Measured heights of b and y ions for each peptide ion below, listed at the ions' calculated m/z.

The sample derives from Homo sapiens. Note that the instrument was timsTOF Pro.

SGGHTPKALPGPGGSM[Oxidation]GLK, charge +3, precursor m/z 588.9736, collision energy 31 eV
269.124 8 b6²⁺
333.168 49 y7²⁺
425.233 9 b9²⁺
502.270 100 b11²⁺
551.286 45 y5
608.307 19 y6
665.329 55 y7
665.337 96 b7
762.381 21 y8
1100.577 38 y12
1100.585 7 b12

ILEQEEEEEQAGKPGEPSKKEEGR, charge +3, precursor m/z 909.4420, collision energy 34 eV
484.277 51 b4
607.312 94 y11²⁺
618.321 81 y5
834.392 91 b15²⁺
871.404 84 b7
930.500 60 y8
1057.503 100 y19²⁺
1122.025 46 y20²⁺
1328.585 18 b11

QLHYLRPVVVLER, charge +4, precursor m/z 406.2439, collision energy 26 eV
304.162 32 y2
379.209 48 b3
406.232 100 b6²⁺
406.255 32 y7²⁺
417.246 77 y3
504.293 35 b8²⁺
516.314 68 y4
622.380 71 y10²⁺
655.356 29 b5
690.909 30 y11²⁺
811.504 49 y7

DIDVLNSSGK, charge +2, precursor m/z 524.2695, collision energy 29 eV
229.118 58 b2
291.166 44 y3
344.145 48 b3
378.198 28 y4
443.214 37 b4
492.241 51 y5
556.298 37 b5
605.325 76 y6
704.394 67 y7
819.421 100 y8
901.426 21 b9

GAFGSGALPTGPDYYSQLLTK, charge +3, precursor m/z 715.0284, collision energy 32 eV
248.160 70 y2
276.134 61 b3
333.156 41 b4
361.245 87 y3
420.188 39 b5
426.745 22 y7²⁺
474.329 66 y4
477.209 46 b6
548.246 71 b7
602.387 34 y5
614.316 35 y10²⁺
642.827 67 y11²⁺
661.330 38 b8
689.419 100 y6
693.351 12 y12²⁺
741.877 54 y13²⁺
758.383 55 b9
798.419 83 y14²⁺
852.483 32 y7
859.431 40 b10
916.452 34 b11
934.475 42 y18²⁺
1008.010 20 y19²⁺
1015.546 24 y8
1130.573 5 y9
1227.626 31 y10
1284.647 25 y11

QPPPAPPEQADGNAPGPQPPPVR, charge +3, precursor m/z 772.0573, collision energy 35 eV
468.293 41 y4
472.769 84 y9²⁺
508.288 100 y10²⁺
565.346 81 y5
693.404 35 y6
790.457 22 y7
847.478 37 y8
944.531 18 y9

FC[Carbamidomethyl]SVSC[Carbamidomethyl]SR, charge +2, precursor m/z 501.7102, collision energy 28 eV
262.151 19 y2
308.106 51 b2
395.138 23 b3
422.182 48 y3
509.214 33 y4
608.282 47 y5
695.314 100 y6
855.345 26 y7

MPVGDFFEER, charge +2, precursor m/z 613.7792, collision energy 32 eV
229.101 16 b2
304.162 18 y2
328.169 7 b3
385.190 4 b4
433.204 5 y3
500.217 5 b5
580.273 15 y4
647.286 8 b6
727.341 36 y5
794.354 3 b7
842.368 11 y6
899.389 100 y7
923.397 5 b8
998.458 23 y8
1052.439 1 b9
1095.510 1 y9

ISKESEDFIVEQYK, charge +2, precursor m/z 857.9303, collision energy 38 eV
310.176 61 y2
329.218 91 b3
438.235 10 y3
458.261 42 b4
545.293 100 b5
567.277 69 y4
666.346 99 y5
674.336 46 b6
779.430 69 y6
789.362 25 b7
926.498 36 y7
936.431 63 b8
1041.525 66 y8
1049.515 22 b9
1148.583 25 b10
1257.600 51 y10
1386.642 28 y11

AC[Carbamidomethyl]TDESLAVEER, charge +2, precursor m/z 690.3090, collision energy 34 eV
333.123 100 b3
448.150 50 b4
603.310 61 y5
716.394 50 y6
803.426 24 y7
848.345 31 b8
932.468 49 y8
1047.495 17 y9
1148.543 7 y10

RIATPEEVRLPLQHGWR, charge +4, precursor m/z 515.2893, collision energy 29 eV
270.192 29 b2
278.143 11 y4²⁺
341.230 28 b3
342.172 13 y5²⁺
361.198 22 y2
418.220 100 y3
442.277 29 b4
447.241 29 y7²⁺
526.796 27 b9²⁺
555.279 45 y4
581.833 34 y9²⁺
583.338 31 b10²⁺
631.367 20 y10²⁺
631.864 19 b11²⁺
668.373 54 b6
683.337 35 y5
688.406 51 b12²⁺
695.889 25 y11²⁺
752.436 36 b13²⁺
796.421 24 y6
797.415 38 b7
808.936 19 y13²⁺
893.474 11 y7
896.484 16 b8

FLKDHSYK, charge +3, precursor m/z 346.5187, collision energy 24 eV
310.176 100 y2
397.208 40 y3
445.740 81 y7²⁺
534.267 75 y4
649.294 54 y5
728.373 37 b6
777.389 60 y6

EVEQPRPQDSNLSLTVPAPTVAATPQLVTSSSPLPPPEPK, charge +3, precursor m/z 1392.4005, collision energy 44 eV
244.166 59 y2
358.161 68 b3
567.314 57 y5
664.366 57 y6
697.339 55 b12²⁺
739.373 41 b6
797.397 30 b14²⁺
837.459 38 y16²⁺
874.503 24 y8
897.455 55 b16²⁺
961.535 35 y9
981.500 100 b18²⁺
1130.084 60 b21²⁺
1191.649 44 y24²⁺
1201.122 24 b23²⁺
1236.647 59 y12
1391.766 53 y28²⁺
1420.743 62 b27²⁺
1470.277 36 b28²⁺
1593.787 53 b14

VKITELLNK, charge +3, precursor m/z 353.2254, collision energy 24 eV
147.113 7 y1
261.156 63 y2
487.324 56 y4
571.345 26 b5
717.414 100 y6